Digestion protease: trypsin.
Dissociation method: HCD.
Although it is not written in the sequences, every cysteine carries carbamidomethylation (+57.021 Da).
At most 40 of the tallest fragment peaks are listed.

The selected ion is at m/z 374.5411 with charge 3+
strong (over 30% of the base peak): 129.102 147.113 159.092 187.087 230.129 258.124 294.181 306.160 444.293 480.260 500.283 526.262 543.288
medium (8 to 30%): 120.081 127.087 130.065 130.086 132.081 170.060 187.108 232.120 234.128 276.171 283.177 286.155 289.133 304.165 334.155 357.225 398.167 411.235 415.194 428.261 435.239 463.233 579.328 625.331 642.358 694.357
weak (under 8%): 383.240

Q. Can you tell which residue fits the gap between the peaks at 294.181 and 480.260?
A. The spacing of 186.079 matches tryptophan (W), whose residue mass is 186.079.

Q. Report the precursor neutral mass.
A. Evaluating 3 × (m/z − 1.00728) gives 1120.601 Da.

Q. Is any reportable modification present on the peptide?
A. Yes, report carbamylation on the N-terminus.

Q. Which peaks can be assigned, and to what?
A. 120.081 = Imm-F, 129.102 = y(1)-H2O, 130.086 = y(1)-NH3, 147.113 = y(1), 159.092 = Imm-W, 232.120 = y(3)-NH3^2, 276.171 = y(2)-H2O, 283.177 = b(2)-NH3, 286.155 = internal VW, 294.181 = y(2), 306.160 = internal WF-CO, 334.155 = internal WF, 357.225 = b(3), 411.235 = b(4)-NH3, 428.261 = b(4), 463.233 = y(3)-NH3, 480.260 = y(3), 526.262 = b(5)-NH3, 543.288 = b(5), 579.328 = y(4), 625.331 = b(6)-NH3, 642.358 = b(6), 694.357 = y(5)

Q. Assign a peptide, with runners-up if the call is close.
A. [Carbamyl]-KKGADVWFK - almost certain